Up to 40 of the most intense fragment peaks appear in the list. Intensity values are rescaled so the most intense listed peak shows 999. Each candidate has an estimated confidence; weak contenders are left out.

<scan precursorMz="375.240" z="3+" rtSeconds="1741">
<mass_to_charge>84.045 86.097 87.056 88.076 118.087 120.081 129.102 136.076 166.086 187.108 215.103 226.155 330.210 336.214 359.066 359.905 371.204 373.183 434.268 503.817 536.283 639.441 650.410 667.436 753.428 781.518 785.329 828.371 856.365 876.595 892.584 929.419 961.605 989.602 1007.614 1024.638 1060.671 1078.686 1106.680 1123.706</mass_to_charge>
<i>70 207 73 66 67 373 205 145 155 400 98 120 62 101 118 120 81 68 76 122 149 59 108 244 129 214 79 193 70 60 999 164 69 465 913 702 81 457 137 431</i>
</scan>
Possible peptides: {"RRLLQPKNV": "90%"}
Modified residues: none; Calculated mass: 1122.6986 Da; Share of listed intensity explained: 35%; Bonds covered: 3 of 8; Precursor neutral mass: 1122.698 Da
Annotation:
- Q-NH3 immonium, 84.045
- L/I immonium, 86.097
- N immonium, 87.056
- y_1, 118.087
- y_2-NH3, 215.103
- b_8++, 503.817
- a_5, 639.441
- b_5-NH3, 650.410
- b_5, 667.436
- b_7, 892.584
- b_8-NH3, 989.602
- parent, 1123.706

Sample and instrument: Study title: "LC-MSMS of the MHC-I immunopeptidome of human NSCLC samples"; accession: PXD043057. Species of origin: Homo sapiens. Recorded for this sample: material: lung tumor tissue; clinical group: non-small cell lung carcinoma; extract: MHC class I immunoprecipitation (W6/32), eluted peptides. No digest: the peptides were measured without adding a protease. The mass spectrometer was orbitrap.